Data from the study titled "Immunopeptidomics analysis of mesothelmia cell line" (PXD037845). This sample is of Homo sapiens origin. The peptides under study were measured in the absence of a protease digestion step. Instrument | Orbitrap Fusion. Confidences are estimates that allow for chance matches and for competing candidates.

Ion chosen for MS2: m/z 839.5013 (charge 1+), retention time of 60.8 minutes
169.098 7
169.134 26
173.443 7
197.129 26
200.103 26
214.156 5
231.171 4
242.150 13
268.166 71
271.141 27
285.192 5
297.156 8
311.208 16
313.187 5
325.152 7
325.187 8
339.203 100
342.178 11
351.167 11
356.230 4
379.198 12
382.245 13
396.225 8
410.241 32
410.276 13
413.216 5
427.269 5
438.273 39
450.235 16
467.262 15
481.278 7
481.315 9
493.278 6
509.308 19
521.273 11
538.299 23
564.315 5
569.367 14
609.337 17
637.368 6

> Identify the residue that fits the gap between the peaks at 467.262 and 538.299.
The gap comes to 71.037. The residue that fits is alanine (A), residue mass 71.037.

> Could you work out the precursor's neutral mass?
838.494 Da, i.e. (m/z − 1.00728) × 1.

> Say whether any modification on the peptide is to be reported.
The answer is no.

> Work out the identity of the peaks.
{"internal-APVA": 339.203, "internal-APV": 268.166, "internal-PVAAV": 438.273, "b3+": 271.141, "b2+": 200.103, "b6+": 538.299, "b7+": 609.337, "b5-NH3+": 450.235, "b5+": 467.262, "y6+": 569.367, "internal-VAA": 242.150, "b6-NH3+": 521.273, "b4-NH3+": 351.167, "internal-QAPV": 396.225, "internal-QAP": 297.156, "y2+": 231.171}

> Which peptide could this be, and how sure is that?
AQAPVAAVL - high

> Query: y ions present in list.
y2 and y6.

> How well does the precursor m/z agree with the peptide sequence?
Theoretical m/z = 839.4985, thus error = +3.3 ppm.

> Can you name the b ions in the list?
b2, b3, b5, b6 and b7.

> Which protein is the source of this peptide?
TBC1 domain family member 10B (TBC1D10B, Q4KMP7), residues 447 to 455.